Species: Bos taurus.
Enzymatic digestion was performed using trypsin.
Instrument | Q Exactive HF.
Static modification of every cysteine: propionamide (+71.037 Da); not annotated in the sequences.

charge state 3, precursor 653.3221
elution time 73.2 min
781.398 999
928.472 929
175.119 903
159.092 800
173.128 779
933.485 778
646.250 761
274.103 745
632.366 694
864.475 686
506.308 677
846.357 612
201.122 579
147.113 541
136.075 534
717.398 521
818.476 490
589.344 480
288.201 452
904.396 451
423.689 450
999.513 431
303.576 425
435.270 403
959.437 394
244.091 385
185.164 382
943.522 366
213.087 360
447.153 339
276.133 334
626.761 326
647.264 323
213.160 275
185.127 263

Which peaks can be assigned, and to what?
175.12 [y1], 288.20 [y2], 435.27 [y3], 506.31 [y4], 781.40 [y6], 928.47 [y7], 999.51 [y8], 201.12 [b2], 647.26 [b6], 846.36 [b8], 959.44 [b9], 589.34 [y5-64], 717.40 [y6-64], 173.13 [a2], 447.15 [int PDSM[+15.9949]], 646.25 [int PDSM[+15.9949]AQ]

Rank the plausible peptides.
LSPDSM[+15.9949]AQLAFQM[+15.9949]AFLR
Confidence: 99%

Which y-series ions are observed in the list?
y1, y2, y3, y4, y6, y7 and y8.

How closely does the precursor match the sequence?
The error is +0.4 ppm relative to the theoretical m/z of 653.3219.

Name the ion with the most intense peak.
m/z 781.398: y6, the last 6 residues (QMAFLR), charge 1+.